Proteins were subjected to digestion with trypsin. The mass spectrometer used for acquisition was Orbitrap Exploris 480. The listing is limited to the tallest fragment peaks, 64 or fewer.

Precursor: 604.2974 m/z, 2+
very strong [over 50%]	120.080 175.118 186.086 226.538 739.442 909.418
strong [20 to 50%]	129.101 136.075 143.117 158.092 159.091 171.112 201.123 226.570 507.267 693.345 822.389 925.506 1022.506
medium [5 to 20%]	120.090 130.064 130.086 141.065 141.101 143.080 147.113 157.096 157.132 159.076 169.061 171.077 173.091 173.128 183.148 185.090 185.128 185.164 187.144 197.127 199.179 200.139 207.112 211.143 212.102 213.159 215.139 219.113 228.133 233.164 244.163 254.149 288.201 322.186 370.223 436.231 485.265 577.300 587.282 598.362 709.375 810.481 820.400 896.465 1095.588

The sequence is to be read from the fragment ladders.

The precursor m/z of 604.2974 at charge 2+ translates to a neutral mass of 1206.580 Da.

For the y series, read from the C-terminus and start from water plus a proton (19.018):
y1 175.118: +156.100 = R
y2 322.186: +147.068 = F
y3 436.231: +114.045 = N
y4 507.267: +71.036 = A
y5 693.345: +186.078 = W
y6 822.389: +129.044 = E
y7 909.418: +87.029 = S
y8 1022.506: +113.088 = L/I
Whole peptide (MH+) minus the last y ion: 185.08 = maybe A + N, or G + Q; order not shown

From these steps alone: <gap 185.08>LSEWANFR. I and L are not distinguished.

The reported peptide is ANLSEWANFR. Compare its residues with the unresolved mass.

AN accounts for the 185.08 gap (calc. 185.080).
Its calculated mass is 1206.578 Da, and the precursor gives 1206.580.

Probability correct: 99%
Annotated peaks: 175.118 y1; 322.186 y2; 436.231 y3; 507.267 y4; 693.345 y5; 822.389 y6; 909.418 y7; 1022.506 y8; 186.086 b2; 169.061 b2-NH3; 158.092 a2; 173.128 internal-LS-CO; 200.139 internal-NL-CO; 201.123 internal-LS; 228.133 internal-NL; 120.080 imm(F); 159.091 imm(W)